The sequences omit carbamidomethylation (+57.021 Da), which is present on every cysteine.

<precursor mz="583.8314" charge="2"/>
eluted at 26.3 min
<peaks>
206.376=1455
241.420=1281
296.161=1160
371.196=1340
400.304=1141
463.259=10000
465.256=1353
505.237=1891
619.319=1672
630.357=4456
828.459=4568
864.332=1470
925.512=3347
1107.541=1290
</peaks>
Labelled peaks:
mz,ion
630.36,y5
828.46,y7 +PT
925.51,y8 +P
463.26,y8^2+
296.16,internal PPT
Best candidate: AVAPPTPASK(+72.02)R
ID confidence: tentative
Not ruled out: -
Precursor neutral mass: 1165.648 Da

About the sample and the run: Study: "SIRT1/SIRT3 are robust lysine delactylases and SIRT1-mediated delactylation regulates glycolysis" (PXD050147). Material from Homo sapiens was analysed. The proteins were cleaved with trypsin. Which instrument and fragmentation? Q Exactive HF and HCD.